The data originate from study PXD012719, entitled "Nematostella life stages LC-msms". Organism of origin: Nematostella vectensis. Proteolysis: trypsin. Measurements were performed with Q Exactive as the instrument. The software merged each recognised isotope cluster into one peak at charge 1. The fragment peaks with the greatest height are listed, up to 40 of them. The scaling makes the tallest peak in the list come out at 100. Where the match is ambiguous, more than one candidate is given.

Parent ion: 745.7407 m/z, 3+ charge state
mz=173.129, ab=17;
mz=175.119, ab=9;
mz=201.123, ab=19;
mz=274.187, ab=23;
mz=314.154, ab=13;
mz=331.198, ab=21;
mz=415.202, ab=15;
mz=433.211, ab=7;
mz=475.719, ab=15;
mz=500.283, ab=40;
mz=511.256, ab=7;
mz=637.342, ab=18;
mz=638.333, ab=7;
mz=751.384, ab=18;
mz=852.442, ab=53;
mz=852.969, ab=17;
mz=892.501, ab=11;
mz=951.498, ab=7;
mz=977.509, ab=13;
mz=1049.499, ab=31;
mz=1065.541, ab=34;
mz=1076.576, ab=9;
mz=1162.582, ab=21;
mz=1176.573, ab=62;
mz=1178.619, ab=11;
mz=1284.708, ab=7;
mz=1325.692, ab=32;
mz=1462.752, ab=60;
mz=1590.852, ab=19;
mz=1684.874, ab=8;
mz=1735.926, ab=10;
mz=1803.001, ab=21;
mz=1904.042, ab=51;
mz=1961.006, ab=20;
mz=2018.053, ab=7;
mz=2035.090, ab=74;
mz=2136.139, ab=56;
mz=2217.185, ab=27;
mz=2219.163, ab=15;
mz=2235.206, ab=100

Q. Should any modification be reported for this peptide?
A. No, nothing to report.

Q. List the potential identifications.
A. VTMTVLKHFINVTNHPEVR [firm, 99%]

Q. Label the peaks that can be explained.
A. 175.119 is y1 +R, 274.187 is y2 +V, 500.283 is y4 +PE, 637.342 is y5 +H, 751.384 is y6 +N, 951.498 is y8 +VT, 1065.541 is y9 +N, 1178.619 is y10 +I, 1325.692 is y11 +F, 1462.752 is y12 +H, 1590.852 is y13 +K, 1803.001 is y15 +VL, 1904.042 is y16 +T, 2035.090 is y17 +M, 2136.139 is y18 +T, 201.123 is b2 +VT, 433.211 is b4 +MT, 1284.708 is b11, 1735.926 is b15, 2018.053 is y17-NH3, 314.154 is b3-H2O, 415.202 is b4-H2O, 892.501 is b8-H2O, 173.129 is a2, 2235.206 is prec